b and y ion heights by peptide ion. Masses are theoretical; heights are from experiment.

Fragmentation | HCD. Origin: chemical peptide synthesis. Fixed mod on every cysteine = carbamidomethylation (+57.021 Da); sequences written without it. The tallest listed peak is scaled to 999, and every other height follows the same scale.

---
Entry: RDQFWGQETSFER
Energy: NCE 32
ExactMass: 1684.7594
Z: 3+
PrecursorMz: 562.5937
ms2:
  547.2623: 999  # b4
  639.3097: 764  # y5
  768.3522: 643  # y6
  733.3416: 487  # b5
  538.2620: 435  # y4
  400.1939: 355  # b3
  953.4323: 353  # y8
  790.3631: 348  # b6
  175.1190: 293  # y1
  918.4217: 271  # b7
  451.2299: 185  # y3
  896.4108: 155  # y7
  304.1616: 106  # y2
  367.1745: 91  # b5²⁺
  272.1353: 85  # b2
  395.6852: 76  # b6²⁺
  1047.4642: 66  # b8
  524.2358: 51  # b8²⁺
  459.7145: 41  # b7²⁺
  320.1585: 27  # y5²⁺
  226.1186: 20  # y3²⁺
  1139.5116: 18  # y9

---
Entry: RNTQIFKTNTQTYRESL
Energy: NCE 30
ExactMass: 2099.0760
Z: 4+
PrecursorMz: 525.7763
ms2:
  768.3887: 999  # y6
  500.2576: 769  # b4
  667.3409: 639  # y5
  613.3416: 338  # b5
  132.1019: 289  # y1
  760.4100: 270  # b6
  552.3015: 262  # b9²⁺
  372.1990: 220  # b3
  602.8253: 203  # b10²⁺
  504.2776: 199  # y4
  657.0010: 171  # b16³⁺
  744.3781: 168  # y12²⁺
  666.8546: 122  # b11²⁺
  271.1513: 114  # b2
  250.6324: 111  # b4²⁺
  627.9904: 98  # b15³⁺
  800.9201: 70  # y13²⁺
  495.2800: 67  # b8²⁺
  896.4472: 66  # y7
  888.5050: 62  # b7
  307.1745: 59  # b5²⁺
  670.8439: 53  # y11²⁺
  219.1339: 52  # y2
  402.2193: 46  # b10³⁺
  384.6980: 33  # y6²⁺

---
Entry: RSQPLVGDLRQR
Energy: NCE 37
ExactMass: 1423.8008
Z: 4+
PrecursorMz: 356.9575
ms2:
  372.1990: 999  # b3
  286.6850: 697  # y4²⁺
  175.1190: 429  # y1
  422.2434: 417  # y7²⁺
  344.1985: 342  # y5²⁺
  244.1404: 292  # b2
  372.7092: 148  # y6²⁺
  478.7854: 114  # y8²⁺
  303.1775: 107  # y2
  527.3118: 56  # y9²⁺
  687.3896: 44  # y5
  186.6031: 43  # b3²⁺
  582.3358: 39  # b5
  572.3627: 35  # y4
  744.4111: 27  # y6
  459.2786: 18  # y3

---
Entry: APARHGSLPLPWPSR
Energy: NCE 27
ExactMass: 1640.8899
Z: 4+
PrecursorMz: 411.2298
ms2:
  359.2037: 999  # y3
  395.7196: 736  # b8²⁺
  500.7880: 665  # b10²⁺
  444.2459: 571  # b9²⁺
  642.3358: 274  # y5
  790.4318: 195  # b8
  545.2831: 167  # y4
  321.6715: 132  # y5²⁺
  175.1190: 102  # y1
  180.1055: 93  # y3²⁺
  549.3143: 79  # b11²⁺
  339.1775: 77  # b7²⁺
  262.1510: 60  # y2
  1000.5687: 33  # b10
  677.3478: 32  # b7
  169.0972: 12  # b2
  240.1343: 7  # b3

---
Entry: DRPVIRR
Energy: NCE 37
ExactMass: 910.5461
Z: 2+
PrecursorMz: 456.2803
ms2:
  175.1190: 999  # y1
  398.7668: 317  # y6²⁺
  272.1353: 249  # b2
  320.7163: 222  # y5²⁺
  640.4253: 193  # y5
  468.2565: 109  # b4

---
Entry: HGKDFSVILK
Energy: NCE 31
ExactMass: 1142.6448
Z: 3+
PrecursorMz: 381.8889
ms2:
  147.1128: 999  # y1
  260.1969: 571  # y2
  771.3784: 315  # b7
  373.2809: 313  # y3
  559.3813: 283  # y5
  472.3493: 223  # y4
  386.1928: 216  # b7²⁺
  438.2096: 194  # b4
  195.0876: 189  # b2
  219.6084: 169  # b4²⁺
  884.4625: 119  # b8
  293.1426: 115  # b5²⁺
  672.3100: 114  # b6
  585.2780: 100  # b5
  442.7349: 75  # b8²⁺
  821.4767: 65  # y7
  336.6586: 52  # b6²⁺